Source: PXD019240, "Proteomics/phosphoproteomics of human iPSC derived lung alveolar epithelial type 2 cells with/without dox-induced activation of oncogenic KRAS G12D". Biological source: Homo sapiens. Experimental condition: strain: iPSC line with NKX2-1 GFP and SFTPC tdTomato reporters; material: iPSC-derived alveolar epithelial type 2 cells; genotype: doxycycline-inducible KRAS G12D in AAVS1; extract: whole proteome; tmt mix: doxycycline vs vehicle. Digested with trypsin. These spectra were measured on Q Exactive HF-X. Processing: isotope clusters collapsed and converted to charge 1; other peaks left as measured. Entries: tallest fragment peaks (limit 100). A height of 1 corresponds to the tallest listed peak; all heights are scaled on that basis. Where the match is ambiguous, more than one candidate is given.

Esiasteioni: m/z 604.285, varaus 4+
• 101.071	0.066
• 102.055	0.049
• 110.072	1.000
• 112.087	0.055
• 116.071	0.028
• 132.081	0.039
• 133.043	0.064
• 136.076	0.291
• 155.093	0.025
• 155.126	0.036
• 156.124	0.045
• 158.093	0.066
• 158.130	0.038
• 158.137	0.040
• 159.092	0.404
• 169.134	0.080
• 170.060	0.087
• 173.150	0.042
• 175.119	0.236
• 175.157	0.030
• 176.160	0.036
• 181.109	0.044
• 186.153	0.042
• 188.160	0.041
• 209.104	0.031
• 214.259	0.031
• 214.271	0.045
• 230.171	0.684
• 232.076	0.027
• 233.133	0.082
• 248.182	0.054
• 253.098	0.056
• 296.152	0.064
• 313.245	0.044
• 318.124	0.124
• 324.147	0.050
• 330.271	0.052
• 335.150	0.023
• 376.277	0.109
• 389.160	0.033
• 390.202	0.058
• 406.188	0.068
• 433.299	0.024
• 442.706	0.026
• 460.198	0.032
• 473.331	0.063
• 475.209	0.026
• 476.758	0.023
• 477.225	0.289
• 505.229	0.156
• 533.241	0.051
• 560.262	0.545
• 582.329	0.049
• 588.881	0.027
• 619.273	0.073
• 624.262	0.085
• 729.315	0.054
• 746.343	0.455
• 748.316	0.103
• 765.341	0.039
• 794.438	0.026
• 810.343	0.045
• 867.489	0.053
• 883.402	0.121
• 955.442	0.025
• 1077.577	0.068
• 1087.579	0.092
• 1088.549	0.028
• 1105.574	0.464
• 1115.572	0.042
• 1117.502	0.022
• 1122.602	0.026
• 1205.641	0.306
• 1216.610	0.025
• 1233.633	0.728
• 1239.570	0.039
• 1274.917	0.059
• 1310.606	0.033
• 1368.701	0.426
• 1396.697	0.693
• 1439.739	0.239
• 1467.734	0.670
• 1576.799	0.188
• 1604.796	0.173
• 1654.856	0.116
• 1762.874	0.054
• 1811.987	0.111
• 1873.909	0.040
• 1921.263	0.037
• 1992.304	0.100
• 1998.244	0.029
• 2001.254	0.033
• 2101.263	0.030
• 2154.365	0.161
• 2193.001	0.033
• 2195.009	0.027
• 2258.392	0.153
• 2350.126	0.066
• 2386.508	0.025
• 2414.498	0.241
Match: (+229.16)-C(+57.02)DNEK(+229.16)QYAHWM(+15.99)AAC(+57.02)R [near certain, 99%]
Mods: a TMT 6/10/11-plex tag on the N-terminus, carbamidomethylation on C1, a TMT 6/10/11-plex tag on K5, oxidation on M11 and carbamidomethylation on C14; Molecular formula: C96[13C]8H158N28[15N]2O30S3; Theoretical neutral mass: 2413.1131 Da; From protein: Fermitin family homolog 2 (FERMT2, Q96AC1); Protein's organism: Homo sapiens
Annotated peaks: 101.07 is Imm-Q | 102.06 is Imm-E | 110.07 is Imm-H | 112.09 is Imm-R-NH3 | 133.04 is Imm-C(cam) | 136.08 is Imm-Y | 158.09 is y1-NH3 | 159.09 is Imm-W | 175.12 is y1 | 181.11 is internal AH-CO | 209.10 is internal AH | 230.17 is tag ion | 232.08 is internal AC(+57.02) | 296.15 is internal HW-CO | 318.12 is y2-NH3 | 324.15 is internal HW | 335.15 is y2 | 389.16 is y3-NH3 | 390.20 is b1 | 406.19 is y3 | 460.20 is y4-NH3 | 477.23 is y4 | 505.23 is b2 | 560.26 is y5-CH4SO | 619.27 is b3 | 624.26 is y5 | 746.34 is y6-CH4SO | 748.32 is b4 | 810.34 is y6 | 883.40 is y7-CH4SO | 1077.58 is a5 | 1088.55 is b5-NH3 | 1105.57 is b5 | 1117.50 is y9-CH4SO | 1205.64 is a6 | 1216.61 is b6-NH3 | 1233.63 is b6 | 1368.70 is a7 | 1396.70 is b7 | 1439.74 is a8 | 1467.73 is b8 | 1576.80 is a9 | 1604.80 is b9 | 1873.91 is b11-CH4SO